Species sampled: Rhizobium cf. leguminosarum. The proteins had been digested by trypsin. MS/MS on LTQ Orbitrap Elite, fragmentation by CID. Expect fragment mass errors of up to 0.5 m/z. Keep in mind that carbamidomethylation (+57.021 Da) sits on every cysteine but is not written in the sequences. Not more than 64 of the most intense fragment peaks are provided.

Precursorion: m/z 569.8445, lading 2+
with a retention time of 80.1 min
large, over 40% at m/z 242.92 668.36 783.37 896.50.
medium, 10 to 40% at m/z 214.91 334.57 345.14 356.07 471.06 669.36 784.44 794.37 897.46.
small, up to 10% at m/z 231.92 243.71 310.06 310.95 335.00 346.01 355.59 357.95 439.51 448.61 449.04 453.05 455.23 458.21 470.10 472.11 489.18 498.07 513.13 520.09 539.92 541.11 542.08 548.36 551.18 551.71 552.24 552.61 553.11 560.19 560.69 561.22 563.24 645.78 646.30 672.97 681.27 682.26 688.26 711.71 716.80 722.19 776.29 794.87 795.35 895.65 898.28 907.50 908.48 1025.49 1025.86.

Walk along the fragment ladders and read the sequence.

Precursor record: m/z 569.8445 | charge 2+ | neutral mass 1137.674 Da.

Stepping through the y ions from the C-terminus, beginning from water plus a proton (19.018):
y2 231.92: +212.90 = tentatively G + R, or N + V, order unknown
y3 345.14: +113.22 = L/I
y4 458.21: +113.07 = L/I
y6 668.36: +210.15 = tentatively L/I + P, order unknown
y7 783.37: +115.01 = D
y8 896.50: +113.13 = L/I
y9 1025.49: +128.99 = E
How far from the last y ion to MH+? 113.19 = L/I

b ladder (N-terminus first), start = proton (1.007):
b2 242.92: +241.91 = tentatively E + L/I, or K/Q + N, order unknown
b3 356.07: +113.15 = L/I
b4 471.06: +114.99 = D
b6 681.27: +210.21 = tentatively L/I + P, order unknown
b7 794.37: +113.10 = L/I
b8 907.50: +113.13 = L/I
From the last b ion to the whole peptide (MH+ - H2O): 213.17 = tentatively G + R, or N + V, order unknown

Partial sequence: LELD<gap 210.21>LL<gap 212.90>. L is written for L/I.

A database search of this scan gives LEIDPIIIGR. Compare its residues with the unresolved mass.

- PI: calculated 210.137, observed 210.21
- GR: calculated 213.123, observed 212.90
The whole peptide comes to 1137.676 Da, against 1137.674 measured.

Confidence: secure, 99%
Fragment assignments: 231.92 y2, 345.14 y3, 458.21 y4, 668.36 y6, 334.57 y6^2, 783.37 y7, 896.50 y8, 448.61 y8^2, 1025.49 y9, 513.13 y9^2, 242.92 b2, 356.07 b3, 471.06 b4, 681.27 b6, 794.37 b7, 907.50 b8, 214.91 a2 or y2-NH3, 472.11 b4 isotope, 669.36 y6 isotope, 682.26 b6 isotope, 784.44 y7 isotope, 897.46 y8 isotope, 908.48 b8 isotope